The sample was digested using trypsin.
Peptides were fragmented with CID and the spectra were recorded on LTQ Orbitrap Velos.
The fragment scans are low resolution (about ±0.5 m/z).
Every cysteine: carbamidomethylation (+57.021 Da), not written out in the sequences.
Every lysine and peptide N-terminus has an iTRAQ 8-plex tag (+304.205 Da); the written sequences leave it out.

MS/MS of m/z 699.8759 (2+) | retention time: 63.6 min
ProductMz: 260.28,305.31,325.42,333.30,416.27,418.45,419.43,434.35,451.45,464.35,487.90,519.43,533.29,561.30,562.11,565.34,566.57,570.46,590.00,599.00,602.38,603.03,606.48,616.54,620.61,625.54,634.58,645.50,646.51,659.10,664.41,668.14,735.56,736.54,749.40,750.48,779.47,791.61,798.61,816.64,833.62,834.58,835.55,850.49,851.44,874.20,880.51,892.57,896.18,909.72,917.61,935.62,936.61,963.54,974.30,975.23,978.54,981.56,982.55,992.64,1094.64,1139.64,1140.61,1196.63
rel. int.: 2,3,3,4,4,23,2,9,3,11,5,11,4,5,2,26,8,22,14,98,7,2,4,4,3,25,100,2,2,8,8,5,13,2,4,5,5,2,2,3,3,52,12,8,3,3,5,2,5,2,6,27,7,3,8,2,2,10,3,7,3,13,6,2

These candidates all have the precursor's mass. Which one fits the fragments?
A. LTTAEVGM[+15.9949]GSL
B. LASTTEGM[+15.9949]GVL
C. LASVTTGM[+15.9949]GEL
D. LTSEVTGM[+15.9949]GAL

D (LTSEVTGM[+15.9949]GAL). Count of matched b and y ions: 6 for A, 2 for B, 2 for C and 15 for D.

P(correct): 99%
Peak assignments:
| m/z | ion |
|---|---|
| 834.58 | b5 |
| 935.62 | b6 |
| 565.34 | y6 |
| 418.45 | b1 |
| 735.56 | b4 |
| 1139.64 | b8 |
| 835.55 | b5 13C |
| 519.43 | b2 |
| 464.35 | y5 |
| 981.56 | y10 |
| 664.41 | y7 |
| 992.64 | b7 |
| 936.61 | b6 13C |
| 917.61 | b6-H2O |
| 1140.61 | b8 13C |
| 880.51 | y9 |
| 606.48 | b3 |
| 963.54 | y10-H2O |
| 982.55 | y10 13C |
| 816.64 | b5-H2O |
| 260.28 | y3 |
| 1196.63 | b9 |
| 736.54 | b4 13C |
| 419.43 | b1 13C |